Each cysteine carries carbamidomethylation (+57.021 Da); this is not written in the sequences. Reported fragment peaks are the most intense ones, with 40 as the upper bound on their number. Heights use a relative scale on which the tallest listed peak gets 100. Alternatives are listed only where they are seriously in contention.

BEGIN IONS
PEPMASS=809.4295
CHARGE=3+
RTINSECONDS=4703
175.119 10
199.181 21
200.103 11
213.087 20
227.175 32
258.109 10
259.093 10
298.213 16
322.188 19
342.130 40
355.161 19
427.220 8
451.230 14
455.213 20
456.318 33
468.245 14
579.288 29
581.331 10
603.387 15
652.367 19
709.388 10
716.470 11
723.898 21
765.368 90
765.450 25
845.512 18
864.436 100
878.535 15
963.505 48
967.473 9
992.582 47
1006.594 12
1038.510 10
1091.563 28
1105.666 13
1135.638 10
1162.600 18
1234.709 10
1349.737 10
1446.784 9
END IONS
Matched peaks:
y1 175.119
y2 322.188
y3 451.230
y4 579.288
y5 765.368
y6 864.436
y7 963.505
y8 1091.563
y9 1162.600
b2 227.175
b3 298.213
b6 652.367
b7 765.450
b8 878.535
b9 1006.594
b10 1135.638
a2 199.181
int. AQ 200.103
int. EQ 258.109
int. EE 259.093
int. PEQ 355.161
int. PEQI 468.245
int. PEQIL 581.331
int. PEQILQ 709.388
Proposed sequence: LLAPEQILQEEAQVVWQEFR
Conf.: very strong, 99%
Runners-up: none
Mods: none
Formula: C111H172N28O33
Calculated mass: 2425.2642 Da
Explained intensity: 67%
Cleavages seen: 16 of 19
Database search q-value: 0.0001
Protein: Sll0051 protein (sll0051, Q55162)
Location: 132-151
Order not fixed by the main ion series: P4-Q6
Likely also present: GIPDEIFELFPVLK/2 at m/z 808.95, with y4 456.318, y5 603.387, y6 716.470, y7 845.512, y8 992.582, y9 1105.666, y10 1234.709, y11 1349.737, y12 1446.784

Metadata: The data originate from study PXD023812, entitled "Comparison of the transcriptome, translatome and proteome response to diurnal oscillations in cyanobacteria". The sample was taken from Synechocystis sp. PCC 6803 substr. GT-I. Sample details: strain: PCC 6803 substrain GT-I; material: cells; medium: BG-11; setting: turbidostat photobioreactor, artificial day-night light regime, 7% CO2. Cleavage enzyme: trypsin. The measurements used Q Exactive HF as the mass spectrometer and HCD for fragmentation.